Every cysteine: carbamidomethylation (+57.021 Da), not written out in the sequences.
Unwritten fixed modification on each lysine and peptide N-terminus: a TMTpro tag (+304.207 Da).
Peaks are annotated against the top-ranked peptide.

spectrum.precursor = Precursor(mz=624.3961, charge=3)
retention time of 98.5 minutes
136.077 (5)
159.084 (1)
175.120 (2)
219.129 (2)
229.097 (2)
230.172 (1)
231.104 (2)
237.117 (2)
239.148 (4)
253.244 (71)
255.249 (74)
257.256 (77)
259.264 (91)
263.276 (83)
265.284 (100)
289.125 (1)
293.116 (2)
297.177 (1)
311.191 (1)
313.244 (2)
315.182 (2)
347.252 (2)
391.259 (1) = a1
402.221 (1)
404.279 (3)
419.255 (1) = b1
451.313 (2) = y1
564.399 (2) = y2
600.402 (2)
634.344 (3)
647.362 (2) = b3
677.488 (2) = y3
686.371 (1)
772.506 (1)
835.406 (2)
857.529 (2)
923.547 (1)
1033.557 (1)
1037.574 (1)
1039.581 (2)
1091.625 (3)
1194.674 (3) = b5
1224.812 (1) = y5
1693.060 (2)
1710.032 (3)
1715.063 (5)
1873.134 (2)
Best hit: NLDKDILK
Chance of being right: 90%
PTMs: only the fixed ones
Chemical formula: C66[13C]21H150N14[15N]6O23
Theoretical neutral mass: 1870.1709 Da
Precursor error: -2.4 ppm
Matched intensity: 3%
Bonds covered: 5 of 7
Neutral mass: 1870.166 Da
Order not fixed by the main ion series: L2-D3, K4-D5

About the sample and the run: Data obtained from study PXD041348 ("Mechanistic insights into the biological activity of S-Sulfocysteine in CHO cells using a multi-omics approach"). Sample: Cricetulus griseus. Experimental condition: run type: fraction series; strain: CHO-K1 GS; material: cells; extract: tryptic peptides, high pH reversed-phase fraction; fraction: fraction 3. Protein digestion was performed with trypsin. Data were collected on timsTOF Pro.